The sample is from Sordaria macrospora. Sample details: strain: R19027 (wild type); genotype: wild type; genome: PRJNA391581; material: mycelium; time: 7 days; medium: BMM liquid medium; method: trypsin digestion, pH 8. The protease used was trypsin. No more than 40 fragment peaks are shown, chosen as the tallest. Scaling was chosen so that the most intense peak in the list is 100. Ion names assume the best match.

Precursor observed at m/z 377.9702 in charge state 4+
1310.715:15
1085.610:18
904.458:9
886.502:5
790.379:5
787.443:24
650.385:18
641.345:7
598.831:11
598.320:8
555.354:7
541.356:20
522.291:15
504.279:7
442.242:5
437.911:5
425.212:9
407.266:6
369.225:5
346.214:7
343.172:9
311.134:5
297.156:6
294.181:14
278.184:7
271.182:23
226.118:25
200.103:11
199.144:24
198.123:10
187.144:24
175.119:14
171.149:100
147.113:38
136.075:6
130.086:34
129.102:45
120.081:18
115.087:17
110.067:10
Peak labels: 147.113 [y1], 294.181 [y2], 407.266 [y3], 522.291 [y4], 650.385 [y5], 787.443 [y6], 1085.610 [y9], 1310.715 [y11], 199.144 [b2], 129.102 [y1-18], 130.086 [y1-17], 504.279 [y4-18], 598.831 [y10-17^2+], 278.184 [b3-18], 171.149 [a2], 198.123 [internal-PQ-28], 200.103 [internal-QA], 226.118 [internal-PQ], 297.156 [internal-PQA], 425.212 [internal-PQAQ], 120.081 [immonium F]
Putative IDs: {"VVPQAQVHKDLFK": "very high, 99%"}
Elemental formula: C70H113N19O18; Calculated monoisotopic mass: 1507.8511 Da; Explained intensity: 70%; Cleavages seen: 8 of 12; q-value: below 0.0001; Observed mass: 1507.852 Da